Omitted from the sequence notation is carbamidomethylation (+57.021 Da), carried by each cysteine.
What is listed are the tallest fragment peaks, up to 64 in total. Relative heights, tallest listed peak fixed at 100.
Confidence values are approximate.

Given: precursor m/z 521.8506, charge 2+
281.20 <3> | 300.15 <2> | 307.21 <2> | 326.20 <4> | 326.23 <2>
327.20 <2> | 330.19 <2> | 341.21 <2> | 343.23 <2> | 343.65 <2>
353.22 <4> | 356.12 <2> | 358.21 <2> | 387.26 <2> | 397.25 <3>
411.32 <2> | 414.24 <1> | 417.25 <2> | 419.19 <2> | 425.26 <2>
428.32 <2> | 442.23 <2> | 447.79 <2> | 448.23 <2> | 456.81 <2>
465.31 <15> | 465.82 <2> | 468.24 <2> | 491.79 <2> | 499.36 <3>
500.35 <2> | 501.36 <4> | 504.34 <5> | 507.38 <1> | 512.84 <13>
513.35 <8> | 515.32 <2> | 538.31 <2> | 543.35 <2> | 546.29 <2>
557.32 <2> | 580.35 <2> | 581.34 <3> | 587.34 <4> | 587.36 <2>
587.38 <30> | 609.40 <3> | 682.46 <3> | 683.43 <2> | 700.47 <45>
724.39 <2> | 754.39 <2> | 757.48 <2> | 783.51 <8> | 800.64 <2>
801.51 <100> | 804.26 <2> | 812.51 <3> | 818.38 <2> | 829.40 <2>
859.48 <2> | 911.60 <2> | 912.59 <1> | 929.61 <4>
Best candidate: LKTISLVIR 99%
Modified residues: none; Theoretical neutral mass: 1041.6910 Da; Bond coverage: 5 of 8; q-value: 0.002; Protein match: Plectin (PLEC, Q15149); Taxon: Homo sapiens
Fragment assignments: 500.35: y4 | 587.38: y5 | 700.47: y6 | 801.51: y7 | 929.61: y8 | 465.31: y8++ | 343.23: b3 | 543.35: b5 | 682.46: y6-H2O | 783.51: y7-H2O | 911.60: y8-H2O | 912.59: y8-NH3 | 326.20: b3-NH3 | 512.84: prec-H2O++

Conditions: The sample was sourced from Homo sapiens. The proteins were cleaved with trypsin. The measurements were made on Bruker Daltonics timsTOF series.